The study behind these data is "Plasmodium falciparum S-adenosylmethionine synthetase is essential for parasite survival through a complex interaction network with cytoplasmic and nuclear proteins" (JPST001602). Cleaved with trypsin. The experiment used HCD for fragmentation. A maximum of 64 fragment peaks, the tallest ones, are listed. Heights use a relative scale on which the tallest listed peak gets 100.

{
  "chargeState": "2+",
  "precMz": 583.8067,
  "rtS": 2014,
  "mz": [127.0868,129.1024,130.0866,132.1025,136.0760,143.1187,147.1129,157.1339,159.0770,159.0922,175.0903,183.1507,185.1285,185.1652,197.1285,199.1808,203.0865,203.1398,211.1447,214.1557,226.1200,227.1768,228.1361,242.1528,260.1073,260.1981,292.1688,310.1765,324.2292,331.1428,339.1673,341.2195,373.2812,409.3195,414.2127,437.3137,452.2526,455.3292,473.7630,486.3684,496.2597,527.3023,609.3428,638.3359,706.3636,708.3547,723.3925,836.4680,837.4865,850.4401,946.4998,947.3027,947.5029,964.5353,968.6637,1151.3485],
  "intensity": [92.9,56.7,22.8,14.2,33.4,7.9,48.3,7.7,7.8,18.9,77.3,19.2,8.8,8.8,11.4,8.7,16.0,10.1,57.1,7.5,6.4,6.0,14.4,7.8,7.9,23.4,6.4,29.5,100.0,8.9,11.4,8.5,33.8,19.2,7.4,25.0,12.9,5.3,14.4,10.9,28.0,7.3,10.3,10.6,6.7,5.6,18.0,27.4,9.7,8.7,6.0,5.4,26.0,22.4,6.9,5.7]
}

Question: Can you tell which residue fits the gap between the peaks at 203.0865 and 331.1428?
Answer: The separation is 128.0563, consistent with glutamine (Q) at residue mass 128.0586.

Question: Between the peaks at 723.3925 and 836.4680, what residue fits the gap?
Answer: The gap is 113.0755, which matches leucine or isoleucine (L/I), residue mass 113.0841.

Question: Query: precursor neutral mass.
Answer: With 1.00728 as the proton mass, (m/z − 1.00728) × 2 = 1165.599 Da.

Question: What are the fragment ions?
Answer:
147.11 → y1
310.18 → y2
496.26 → y3
609.34 → y4
723.39 → y5
836.47 → y6
964.54 → y7
203.09 → b2
331.14 → b3
129.10 → y1-H2O
130.09 → y1-NH3
292.17 → y2-H2O
706.36 → y5-NH3
947.50 → y7-NH3
175.09 → a2
341.22 → internal LNL
414.21 → internal NLW
527.30 → internal LNLW
136.08 → Imm-Y
159.09 → Imm-W

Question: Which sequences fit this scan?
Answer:
#1 AMQLNLWYK	near certain

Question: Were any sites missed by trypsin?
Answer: There are none.

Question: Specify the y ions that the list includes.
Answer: y1, y2, y3, y4, y5, y6 and y7.

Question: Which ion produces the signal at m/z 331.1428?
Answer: m/z 331.1428 is b3: the first 3 residues (AMQ), charge 1+.